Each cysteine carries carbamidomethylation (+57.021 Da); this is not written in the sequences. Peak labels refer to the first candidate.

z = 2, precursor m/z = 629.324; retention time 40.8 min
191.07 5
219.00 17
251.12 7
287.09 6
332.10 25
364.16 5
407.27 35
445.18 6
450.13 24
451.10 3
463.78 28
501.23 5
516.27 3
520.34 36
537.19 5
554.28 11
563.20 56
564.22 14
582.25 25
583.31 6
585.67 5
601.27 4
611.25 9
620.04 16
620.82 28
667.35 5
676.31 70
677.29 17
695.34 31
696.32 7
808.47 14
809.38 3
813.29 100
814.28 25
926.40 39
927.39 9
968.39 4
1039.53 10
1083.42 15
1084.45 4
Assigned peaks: y3 450.13 | y4 563.20 | y5 676.31 | y6 813.29 | y6(2+) 407.27 | y7 926.40 | y7(2+) 463.78 | y8 1039.53 | y8(2+) 520.34 | y9(2+) 585.67 | b2 219.00 | b3 332.10 | b4 445.18 | b5 582.25 | b6 695.34 | b7 808.47 | b8 968.39 | b9 1083.42 | a2 191.07 | a5 554.28 | a6 667.35 | p-H2O(2+) 620.04 | y3 M+1 451.10 | b5 M+1 583.31 | b6 M+1 696.32 | b7 M+1 809.38 | y6 M+1 814.28 | y7 M+1 927.39 | b9 M+1 1084.45
Possible identities:
1. SMILHLLCDR, 99%
Modifications: only the fixed ones
Calculated mass: 1256.6369 Da
Cleavages seen: 9 of 9
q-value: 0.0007
Observed mass: 1256.633 Da

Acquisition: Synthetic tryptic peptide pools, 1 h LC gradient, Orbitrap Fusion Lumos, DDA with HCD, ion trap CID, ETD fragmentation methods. Sample conditions: run type: standard; material: synthetic tryptic peptide pool. Frag. method: CID. Expect fragment mass errors of up to 0.5 m/z. Material: synthetic peptides.